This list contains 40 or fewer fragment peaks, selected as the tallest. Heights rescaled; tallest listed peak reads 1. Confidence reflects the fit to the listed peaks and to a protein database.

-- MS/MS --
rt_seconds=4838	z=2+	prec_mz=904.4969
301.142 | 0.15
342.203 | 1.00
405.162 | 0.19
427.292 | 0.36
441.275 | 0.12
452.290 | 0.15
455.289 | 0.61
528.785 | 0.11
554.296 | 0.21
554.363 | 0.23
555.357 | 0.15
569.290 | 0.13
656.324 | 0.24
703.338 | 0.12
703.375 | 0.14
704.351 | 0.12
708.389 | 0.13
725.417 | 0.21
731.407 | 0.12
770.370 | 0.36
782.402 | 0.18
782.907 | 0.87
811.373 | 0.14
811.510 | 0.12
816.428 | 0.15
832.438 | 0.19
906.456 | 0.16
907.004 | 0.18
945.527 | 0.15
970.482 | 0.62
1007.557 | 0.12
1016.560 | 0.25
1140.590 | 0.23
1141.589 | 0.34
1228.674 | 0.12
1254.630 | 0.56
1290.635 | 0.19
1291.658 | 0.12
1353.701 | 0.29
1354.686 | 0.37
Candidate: LDLIVNGISINSAYTSK
Confidence: 99%
Chemical formula: C80H134N20O27 | Monoisotopic mass: 1806.9727 Da | Error: +3.6 ppm | Share of listed intensity explained: 46% | Bond coverage: 9 of 16 | Protein's organism: Homo sapiens | Precursor neutral mass: 1806.979 Da | Peptide ends: one end was not made by the enzyme | Order not fixed by the main ion series: L1-L3, S9-I10, A13-K17
Peaks accounted for:
342.203	b3
427.292	a4
455.289	b4
569.290	y5
656.324	y6
708.389	b7-NH3
725.417	b7
770.370	y7
970.482	y9
1140.590	y11
1254.630	y12
1353.701	y13

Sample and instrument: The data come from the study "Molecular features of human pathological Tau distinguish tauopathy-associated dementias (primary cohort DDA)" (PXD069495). Sample organism: Homo sapiens. Recorded for this sample: material: cerebral cortex; clinical group: Alzheimer disease; extract: sarkosyl-insoluble fraction. Enzyme used for proteolysis: trypsin. The instrument in this experiment was timsTOF Pro.